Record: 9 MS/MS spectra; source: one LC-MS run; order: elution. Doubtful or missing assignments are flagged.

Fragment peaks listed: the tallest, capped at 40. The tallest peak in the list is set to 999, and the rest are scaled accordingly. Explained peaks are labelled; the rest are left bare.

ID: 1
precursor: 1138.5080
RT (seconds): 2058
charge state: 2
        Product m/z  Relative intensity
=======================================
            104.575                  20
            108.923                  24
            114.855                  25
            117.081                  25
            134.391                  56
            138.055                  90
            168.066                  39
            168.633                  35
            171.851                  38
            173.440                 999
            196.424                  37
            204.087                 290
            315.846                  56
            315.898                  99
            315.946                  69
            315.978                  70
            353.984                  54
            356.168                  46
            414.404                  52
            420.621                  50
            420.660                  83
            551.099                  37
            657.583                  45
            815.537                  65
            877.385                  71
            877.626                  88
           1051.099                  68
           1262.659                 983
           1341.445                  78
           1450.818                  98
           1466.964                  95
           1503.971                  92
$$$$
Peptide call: no reliable match
Measured neutral mass: 2275.001 Da

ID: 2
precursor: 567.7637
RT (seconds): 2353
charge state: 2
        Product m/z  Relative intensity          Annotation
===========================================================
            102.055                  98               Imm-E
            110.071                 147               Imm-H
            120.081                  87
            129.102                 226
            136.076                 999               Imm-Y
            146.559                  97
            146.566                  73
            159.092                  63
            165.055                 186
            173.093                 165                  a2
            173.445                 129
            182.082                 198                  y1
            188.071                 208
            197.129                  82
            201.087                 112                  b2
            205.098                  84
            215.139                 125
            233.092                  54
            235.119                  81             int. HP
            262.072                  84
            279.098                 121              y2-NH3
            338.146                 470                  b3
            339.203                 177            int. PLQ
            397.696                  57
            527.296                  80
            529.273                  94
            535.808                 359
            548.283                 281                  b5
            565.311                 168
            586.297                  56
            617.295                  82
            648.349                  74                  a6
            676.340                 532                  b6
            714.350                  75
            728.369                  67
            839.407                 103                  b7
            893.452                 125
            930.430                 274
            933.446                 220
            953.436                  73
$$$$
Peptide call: AEHPLQYNY
Assignment confidence: fairly high, 95%
Other contenders: none
Measured neutral mass: 1133.513 Da

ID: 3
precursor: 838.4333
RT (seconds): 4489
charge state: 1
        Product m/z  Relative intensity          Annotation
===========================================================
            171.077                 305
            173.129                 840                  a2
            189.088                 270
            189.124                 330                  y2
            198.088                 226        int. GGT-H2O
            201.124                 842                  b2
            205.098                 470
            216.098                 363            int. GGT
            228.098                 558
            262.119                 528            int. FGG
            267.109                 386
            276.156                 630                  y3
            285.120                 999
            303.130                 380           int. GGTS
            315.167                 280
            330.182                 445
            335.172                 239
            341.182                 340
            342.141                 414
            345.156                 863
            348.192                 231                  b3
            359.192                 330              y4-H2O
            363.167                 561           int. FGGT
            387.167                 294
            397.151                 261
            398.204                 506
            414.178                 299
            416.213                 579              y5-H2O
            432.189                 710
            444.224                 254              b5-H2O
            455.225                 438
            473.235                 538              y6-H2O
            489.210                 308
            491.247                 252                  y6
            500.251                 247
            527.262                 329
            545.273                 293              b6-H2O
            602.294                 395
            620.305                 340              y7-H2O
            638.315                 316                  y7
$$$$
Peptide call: SLFGGTSGL
Assignment confidence: fairly high, 90%
Other contenders: none
Measured neutral mass: 837.426 Da

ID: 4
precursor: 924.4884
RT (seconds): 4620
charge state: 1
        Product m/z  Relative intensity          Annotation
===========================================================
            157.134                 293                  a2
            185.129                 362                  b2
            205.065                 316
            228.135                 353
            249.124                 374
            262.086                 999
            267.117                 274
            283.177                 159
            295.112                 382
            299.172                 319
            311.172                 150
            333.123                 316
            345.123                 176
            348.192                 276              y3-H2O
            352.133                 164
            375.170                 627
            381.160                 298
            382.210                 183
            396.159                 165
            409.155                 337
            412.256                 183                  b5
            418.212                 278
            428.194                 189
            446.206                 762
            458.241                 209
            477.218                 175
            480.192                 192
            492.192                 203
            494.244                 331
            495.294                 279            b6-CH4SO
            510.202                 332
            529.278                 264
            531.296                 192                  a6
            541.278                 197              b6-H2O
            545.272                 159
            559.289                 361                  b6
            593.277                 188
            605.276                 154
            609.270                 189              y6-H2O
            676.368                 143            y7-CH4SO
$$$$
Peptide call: AIIGGM[Oxidation]FTV
Assignment confidence: fairly high, 85%
Other contenders: none
Measured neutral mass: 923.481 Da

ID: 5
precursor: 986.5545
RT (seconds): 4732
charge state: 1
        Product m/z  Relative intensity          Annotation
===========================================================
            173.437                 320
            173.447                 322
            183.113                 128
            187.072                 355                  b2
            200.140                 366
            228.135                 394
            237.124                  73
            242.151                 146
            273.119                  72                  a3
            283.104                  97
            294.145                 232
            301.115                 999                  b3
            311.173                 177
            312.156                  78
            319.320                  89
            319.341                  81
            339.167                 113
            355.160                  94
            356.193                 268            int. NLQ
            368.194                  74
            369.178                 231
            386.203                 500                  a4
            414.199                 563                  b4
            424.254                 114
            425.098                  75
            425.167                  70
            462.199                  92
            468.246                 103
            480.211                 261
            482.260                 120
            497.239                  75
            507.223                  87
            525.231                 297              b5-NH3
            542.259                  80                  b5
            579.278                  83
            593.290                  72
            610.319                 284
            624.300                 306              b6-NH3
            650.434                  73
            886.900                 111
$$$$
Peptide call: GENLQVTLI
Assignment confidence: medium, 80%
Other contenders: none
Measured neutral mass: 985.547 Da

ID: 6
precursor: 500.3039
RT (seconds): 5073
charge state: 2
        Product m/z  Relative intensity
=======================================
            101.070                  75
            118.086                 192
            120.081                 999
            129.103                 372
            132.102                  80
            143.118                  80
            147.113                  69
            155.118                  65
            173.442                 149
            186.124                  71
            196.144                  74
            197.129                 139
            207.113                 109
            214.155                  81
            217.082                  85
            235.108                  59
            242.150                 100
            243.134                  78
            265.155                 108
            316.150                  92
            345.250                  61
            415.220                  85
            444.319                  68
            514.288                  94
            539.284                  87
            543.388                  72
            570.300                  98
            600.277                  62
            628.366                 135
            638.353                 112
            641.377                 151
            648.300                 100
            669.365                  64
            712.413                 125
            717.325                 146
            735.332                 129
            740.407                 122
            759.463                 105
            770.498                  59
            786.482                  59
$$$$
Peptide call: no peptide assigned
Measured neutral mass: 998.593 Da

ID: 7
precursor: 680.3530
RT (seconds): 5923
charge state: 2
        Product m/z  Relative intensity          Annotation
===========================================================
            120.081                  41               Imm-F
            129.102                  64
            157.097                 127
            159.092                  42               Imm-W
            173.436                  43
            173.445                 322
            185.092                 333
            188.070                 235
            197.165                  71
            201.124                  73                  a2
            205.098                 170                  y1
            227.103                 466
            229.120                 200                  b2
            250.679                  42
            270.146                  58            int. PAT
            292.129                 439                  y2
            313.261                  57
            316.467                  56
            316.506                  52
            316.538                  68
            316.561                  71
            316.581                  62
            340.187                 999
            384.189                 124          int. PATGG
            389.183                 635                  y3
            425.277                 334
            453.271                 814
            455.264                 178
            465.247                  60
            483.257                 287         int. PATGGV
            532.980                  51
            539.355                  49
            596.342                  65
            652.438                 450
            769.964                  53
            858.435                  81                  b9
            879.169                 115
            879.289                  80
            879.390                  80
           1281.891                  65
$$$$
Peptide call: VEFPATGGVIPSW
Assignment confidence: fairly high, 90%
Other contenders: none
Measured neutral mass: 1358.691 Da

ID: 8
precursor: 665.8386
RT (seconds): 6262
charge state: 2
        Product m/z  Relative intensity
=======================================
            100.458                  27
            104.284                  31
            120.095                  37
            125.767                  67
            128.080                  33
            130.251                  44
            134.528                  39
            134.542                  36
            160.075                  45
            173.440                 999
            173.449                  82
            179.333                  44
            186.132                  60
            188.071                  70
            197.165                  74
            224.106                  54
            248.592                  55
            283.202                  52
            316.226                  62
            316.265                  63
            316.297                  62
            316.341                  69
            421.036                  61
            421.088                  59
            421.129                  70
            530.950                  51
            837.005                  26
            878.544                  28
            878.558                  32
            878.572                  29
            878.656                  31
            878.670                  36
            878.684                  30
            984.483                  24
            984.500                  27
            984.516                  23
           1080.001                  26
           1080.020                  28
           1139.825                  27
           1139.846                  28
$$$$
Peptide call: not identified
Measured neutral mass: 1329.663 Da

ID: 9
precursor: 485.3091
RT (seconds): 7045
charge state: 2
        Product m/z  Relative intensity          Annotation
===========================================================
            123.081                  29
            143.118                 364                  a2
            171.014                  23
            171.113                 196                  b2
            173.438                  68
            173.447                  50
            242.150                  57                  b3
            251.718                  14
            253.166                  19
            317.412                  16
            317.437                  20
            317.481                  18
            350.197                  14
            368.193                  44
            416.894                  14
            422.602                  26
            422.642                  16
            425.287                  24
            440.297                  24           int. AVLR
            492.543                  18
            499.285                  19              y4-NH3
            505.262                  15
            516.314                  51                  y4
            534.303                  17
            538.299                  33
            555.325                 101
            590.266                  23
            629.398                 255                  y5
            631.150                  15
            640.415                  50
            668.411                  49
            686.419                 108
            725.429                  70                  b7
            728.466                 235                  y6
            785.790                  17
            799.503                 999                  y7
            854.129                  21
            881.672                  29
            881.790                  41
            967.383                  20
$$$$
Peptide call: AVAVLRDLL
Assignment confidence: fairly high, 95%
Other contenders: none
Measured neutral mass: 968.604 Da

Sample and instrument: Material from Homo sapiens was analysed. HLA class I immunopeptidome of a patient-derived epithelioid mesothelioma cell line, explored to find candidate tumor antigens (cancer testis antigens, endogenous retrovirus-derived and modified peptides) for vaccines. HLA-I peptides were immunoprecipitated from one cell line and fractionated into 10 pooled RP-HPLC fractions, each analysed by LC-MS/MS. Protease treatment was omitted before the peptides were measured. These spectra were measured on Orbitrap Fusion.